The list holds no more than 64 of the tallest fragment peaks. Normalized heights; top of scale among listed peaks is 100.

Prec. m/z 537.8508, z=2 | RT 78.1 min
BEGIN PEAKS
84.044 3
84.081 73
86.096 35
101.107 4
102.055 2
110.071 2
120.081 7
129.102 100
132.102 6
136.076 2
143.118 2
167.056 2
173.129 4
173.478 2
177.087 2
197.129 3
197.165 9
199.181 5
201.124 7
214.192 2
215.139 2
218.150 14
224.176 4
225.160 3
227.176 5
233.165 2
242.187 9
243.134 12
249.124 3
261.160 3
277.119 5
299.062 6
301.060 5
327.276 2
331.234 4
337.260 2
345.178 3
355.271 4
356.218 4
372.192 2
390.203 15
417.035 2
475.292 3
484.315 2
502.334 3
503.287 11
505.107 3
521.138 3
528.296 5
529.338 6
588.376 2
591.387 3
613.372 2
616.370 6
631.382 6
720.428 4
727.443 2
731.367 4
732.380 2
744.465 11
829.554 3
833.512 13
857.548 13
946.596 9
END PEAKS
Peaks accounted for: {"218.150": "y2+ +KA", "331.234": "y3+ +L", "591.387": "y5+ +FL", "720.428": "y6+ +E", "833.512": "y7+ +I", "946.596": "y8+ +L", "242.187": "b2+ +KL", "355.271": "b3+ +I", "484.315": "b4+ +E", "631.382": "b5+ +F", "744.465": "b6+ +L", "857.548": "b7+ +L", "201.124": "y2-NH3+", "224.176": "b2-H2O+", "225.160": "b2-NH3+", "337.260": "b3-H2O+", "613.372": "b5-H2O+", "727.443": "b6-NH3+", "101.107": "a1+", "214.192": "a2+", "327.276": "a3+", "829.554": "a7+", "529.338": "p-NH3++", "356.218": "LIE internal", "372.192": "IEF-H2O internal", "390.203": "IEF internal", "503.287": "LIEF internal", "84.044": "imm(E-H2O)", "84.081": "imm(K-NH3)", "86.096": "imm(L/I)", "102.055": "imm(E)", "120.081": "imm(F)"}
Peptide: KLIEFLLKA
Match confidence: 99%
Modifications: none | Share of listed intensity explained: 57% | Bonds covered: 7 of 8 | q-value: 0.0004 | Protein's organism: Homo sapiens | Precursor neutral mass: 1073.687 Da | Residues the ladder does not order: K8-A9

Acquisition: Sampled organism(s): Homo sapiens. Experimental condition: run type: fraction series; strain: SK-N-MC expressing HLA-A*02:01; material: cells; health: Ewing sarcoma; treatment: interferon gamma; dose: 100 IU/mL; time: 24 h; extract: HLA class I peptides (bb7.2 immunoprecipitation); fraction: 3. The analysis was done without digesting the sample with a protease. For these measurements the instrument was Orbitrap Fusion and fragmentation was done by HCD.